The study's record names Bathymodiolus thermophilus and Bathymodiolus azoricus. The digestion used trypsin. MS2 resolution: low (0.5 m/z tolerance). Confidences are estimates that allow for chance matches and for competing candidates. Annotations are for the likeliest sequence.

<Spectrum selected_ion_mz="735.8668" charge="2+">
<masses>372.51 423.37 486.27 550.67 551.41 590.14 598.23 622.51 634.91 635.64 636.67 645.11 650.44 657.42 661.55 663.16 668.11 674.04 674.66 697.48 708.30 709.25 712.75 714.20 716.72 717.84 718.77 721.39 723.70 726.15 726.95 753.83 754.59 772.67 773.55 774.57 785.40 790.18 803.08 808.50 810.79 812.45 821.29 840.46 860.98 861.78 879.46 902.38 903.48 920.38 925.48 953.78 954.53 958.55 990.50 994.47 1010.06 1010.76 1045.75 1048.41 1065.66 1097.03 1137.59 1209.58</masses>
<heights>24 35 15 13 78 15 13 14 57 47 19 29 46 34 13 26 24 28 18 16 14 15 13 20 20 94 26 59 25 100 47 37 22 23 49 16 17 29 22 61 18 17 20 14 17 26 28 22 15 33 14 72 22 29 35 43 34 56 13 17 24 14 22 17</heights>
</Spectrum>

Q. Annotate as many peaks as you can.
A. {"423.37": "y3", "551.41": "y4", "650.44": "y5", "721.39": "y6", "808.50": "y7", "879.46": "y8", "994.47": "y9", "1065.66": "y10", "663.16": "b6", "821.29": "b8", "920.38": "b9", "1048.41": "b10", "902.38": "b9-18", "903.48": "b9-18 iso1"}

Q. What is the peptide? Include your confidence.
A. EYLADASAVQFTR
ID confidence: 99%
Other possibilities: nothing close

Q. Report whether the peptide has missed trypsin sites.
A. Zero.

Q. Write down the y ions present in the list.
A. y3, y4, y5, y6, y7, y8, y9 and y10.

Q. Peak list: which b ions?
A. b6, b8, b9 and b10.